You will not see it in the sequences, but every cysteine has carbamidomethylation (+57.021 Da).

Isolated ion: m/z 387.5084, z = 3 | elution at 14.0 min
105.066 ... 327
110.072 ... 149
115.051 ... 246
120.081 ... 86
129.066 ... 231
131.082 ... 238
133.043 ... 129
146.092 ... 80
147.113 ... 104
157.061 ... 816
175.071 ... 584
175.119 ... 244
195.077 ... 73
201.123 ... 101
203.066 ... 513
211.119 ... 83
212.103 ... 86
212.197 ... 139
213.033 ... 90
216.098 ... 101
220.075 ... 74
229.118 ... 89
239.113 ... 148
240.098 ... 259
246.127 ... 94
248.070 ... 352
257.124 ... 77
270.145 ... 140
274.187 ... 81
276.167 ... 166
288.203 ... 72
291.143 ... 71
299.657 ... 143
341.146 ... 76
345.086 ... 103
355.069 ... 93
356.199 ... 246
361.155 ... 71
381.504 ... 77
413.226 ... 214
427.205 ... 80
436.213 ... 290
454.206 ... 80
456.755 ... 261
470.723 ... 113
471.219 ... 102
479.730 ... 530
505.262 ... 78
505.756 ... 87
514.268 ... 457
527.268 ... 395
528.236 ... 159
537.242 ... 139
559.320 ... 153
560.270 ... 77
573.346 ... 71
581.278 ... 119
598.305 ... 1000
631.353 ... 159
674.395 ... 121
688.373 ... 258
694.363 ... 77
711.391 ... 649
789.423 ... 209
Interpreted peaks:
| m/z | ion |
|---|---|
| 175.12 | y1+ |
| 276.17 | y2+ |
| 413.23 | y3+ |
| 527.27 | y4+ |
| 598.31 | y5+ |
| 299.66 | y5++ |
| 711.39 | y6+ |
| 356.20 | y6++ |
| 436.21 | y7++ |
| 479.73 | y8++ |
| 537.24 | y9++ |
| 203.07 | b2+ |
| 581.28 | y5-NH3+ |
| 291.14 | y5-NH3++ |
| 694.36 | y6-NH3+ |
| 427.21 | y7-H2O++ |
| 470.72 | y8-H2O++ |
| 471.22 | y8-NH3++ |
| 528.24 | y9-H2O++ |
| 175.07 | a2+ |
| 381.50 | precursor-H2O+++ |
| 211.12 | int HT-CO |
| 220.08 | int SC-CO |
| 239.11 | int HT |
| 248.07 | int SC |
| 361.16 | int SCL |
| 110.07 | immonium H |
| 133.04 | immonium C(cam) |
Proposed sequence: SDSCLANHTR
Estimated probability: 99%
Theoretical neutral mass: 1159.5040 Da | Observed mass: 1159.503 Da | Stretches of unproven order: none

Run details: Species: Homo sapiens. Sample details: strain: U2OS; material: cells; method: Q Exactive HF; fraction: F1. For digestion, trypsin was used. Fragmentation method: HCD.